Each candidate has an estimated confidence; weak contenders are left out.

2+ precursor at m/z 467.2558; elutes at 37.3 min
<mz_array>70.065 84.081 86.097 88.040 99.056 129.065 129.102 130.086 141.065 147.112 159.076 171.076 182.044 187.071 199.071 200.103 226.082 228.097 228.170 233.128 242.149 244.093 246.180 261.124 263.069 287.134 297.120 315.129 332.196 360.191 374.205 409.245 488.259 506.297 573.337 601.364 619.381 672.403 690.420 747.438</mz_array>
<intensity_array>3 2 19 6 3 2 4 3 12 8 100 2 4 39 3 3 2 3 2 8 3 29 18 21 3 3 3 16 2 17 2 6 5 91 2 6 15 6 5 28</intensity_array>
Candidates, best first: {"DAGAIPYVK": 0.99}
Modified residues: none; Mass error: +0.3 ppm; Matched intensity: 90%; Species: Sordaria macrospora; Order not shown by the fragments: D1-A2
Ion assignments: 159.08 a2; 506.30 y4; 187.07 b2; 244.09 b3; 747.44 y7; 261.12 int PY; 86.10 imm(L/I); 246.18 y2; 360.19 int PYV; 315.13 b4; 619.38 y5; 147.11 y1; 233.13 int PY-28; 88.04 a1; 409.25 y3; 690.42 y6; 129.10 y1-18; 242.15 int GAI; 297.12 b4-18; 287.13 a4; 200.10 int AGA; 70.07 imm(P); 130.09 y1-17; 129.07 int AG; 228.17 y2-18; 84.08 imm(K-17); 226.08 b3-18; 374.21 int IPY

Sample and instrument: Sample source (organism): Sordaria macrospora. Recorded for this sample: strain: R19027 (wild type); genotype: wild type; genome: PRJNA391581; material: mycelium; time: 7 days; medium: BMM liquid medium; method: trypsin digestion, pH 8. The sample was digested using trypsin.